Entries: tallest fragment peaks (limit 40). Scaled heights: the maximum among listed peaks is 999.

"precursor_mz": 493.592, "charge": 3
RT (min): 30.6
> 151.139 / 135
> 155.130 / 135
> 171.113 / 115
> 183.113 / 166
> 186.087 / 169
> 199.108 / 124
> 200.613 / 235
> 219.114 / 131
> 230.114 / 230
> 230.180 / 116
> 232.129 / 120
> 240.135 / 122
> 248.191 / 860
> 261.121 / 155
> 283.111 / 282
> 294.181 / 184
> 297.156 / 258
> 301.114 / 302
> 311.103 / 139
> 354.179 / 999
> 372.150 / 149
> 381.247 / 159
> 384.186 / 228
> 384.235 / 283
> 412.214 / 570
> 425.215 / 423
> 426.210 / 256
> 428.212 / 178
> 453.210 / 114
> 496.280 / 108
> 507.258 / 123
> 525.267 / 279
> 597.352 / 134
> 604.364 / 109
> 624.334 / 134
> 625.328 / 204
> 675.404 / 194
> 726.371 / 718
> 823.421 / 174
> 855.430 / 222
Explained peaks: 155.130 -> y1 | 230.114 -> b2 | 384.235 -> y3 | 428.212 -> b4 | 507.258 -> b5-H2O | 525.267 -> b5 | 597.352 -> y5 | 624.334 -> b6 | 625.328 -> y11^2+ | 855.430 -> y7
Call: TQTPPVEENVTQK[+8.0142]
Confidence: firm, 98%
Mods: a heavy SILAC label on K13
Calculated mass: 1477.7504 Da
Bonds covered: 7 of 12
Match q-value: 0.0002
From protein: tRNA N(3)-cytidine methyltransferase METTL2B (METTL2B, Q6P1Q9)
Residues whose order the peaks leave open: T1-Q2, T3-P4, N9-V10, T11-Q12

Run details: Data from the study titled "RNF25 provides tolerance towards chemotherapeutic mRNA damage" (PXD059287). The sample analysed here came from Homo sapiens. Sample conditions: strain: HAP1; material: cells; dose: 5 µM; time: 4 hours; extract: diGly (ubiquitin remnant) peptide enrichment. Digestion enzyme: trypsin. Run on Q Exactive Plus, fragmented with HCD.